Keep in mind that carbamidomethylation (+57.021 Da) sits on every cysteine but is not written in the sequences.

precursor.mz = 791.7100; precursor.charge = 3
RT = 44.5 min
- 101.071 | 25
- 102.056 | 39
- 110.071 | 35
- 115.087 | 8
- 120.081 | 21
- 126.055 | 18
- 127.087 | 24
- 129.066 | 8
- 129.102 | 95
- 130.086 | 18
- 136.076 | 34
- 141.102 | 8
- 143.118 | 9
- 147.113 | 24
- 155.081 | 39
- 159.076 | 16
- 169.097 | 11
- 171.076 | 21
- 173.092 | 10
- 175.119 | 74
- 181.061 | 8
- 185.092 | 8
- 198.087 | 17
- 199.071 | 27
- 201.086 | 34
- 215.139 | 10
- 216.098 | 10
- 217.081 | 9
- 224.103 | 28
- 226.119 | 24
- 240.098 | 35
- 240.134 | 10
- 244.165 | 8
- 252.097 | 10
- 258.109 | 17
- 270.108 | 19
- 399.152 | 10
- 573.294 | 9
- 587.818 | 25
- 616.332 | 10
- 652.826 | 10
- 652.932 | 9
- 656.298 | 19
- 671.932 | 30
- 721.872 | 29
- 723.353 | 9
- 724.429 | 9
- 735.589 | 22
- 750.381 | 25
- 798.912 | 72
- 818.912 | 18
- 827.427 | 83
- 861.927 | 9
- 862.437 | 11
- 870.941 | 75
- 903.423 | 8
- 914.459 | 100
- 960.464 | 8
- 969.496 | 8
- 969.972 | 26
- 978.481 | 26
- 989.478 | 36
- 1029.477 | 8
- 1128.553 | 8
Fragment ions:
- 175.119: y1
- 989.478: y8
- 573.294: y9 2+
- 721.872: y12 2+
- 750.381: y13 2+
- 798.912: y14 2+
- 827.427: y15 2+
- 870.941: y16 2+
- 914.459: y17 2+
- 978.481: y18 2+
- 217.081: b2
- 1128.553: y9-NH3
- 818.912: y15-NH3 2+
- 861.927: y16-H2O 2+
- 862.437: y16-NH3 2+
- 969.496: y18-H2O 2+
- 969.972: y18-NH3 2+
- 199.071: b2-H2O
- 270.108: b3-H2O
- 399.152: b4-H2O
- 102.056: a1
- 127.087: internal GP-CO
- 155.081: internal GP
- 159.076: internal SA
- 173.092: internal AE-CO
- 185.092: internal PS
- 198.087: internal QS-H2O
- 201.086: internal AE
- 216.098: internal QS
- 226.119: internal PQ
- 240.098: internal EQ-H2O
- 258.109: internal EQ
- 101.071: immonium Q
Ranking:
- ESAEQSSGPGPSLRPQNSTTWR at M+1 - very likely
PTMs: none | Intensity explained: 64% | Bonds covered: 11 of 21 | Species: Homo sapiens | Measured neutral mass: 2372.108 Da (M+1 peak)

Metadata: Derived from Homo sapiens. Enzymatic digestion was performed using trypsin. Peptides were fragmented with HCD.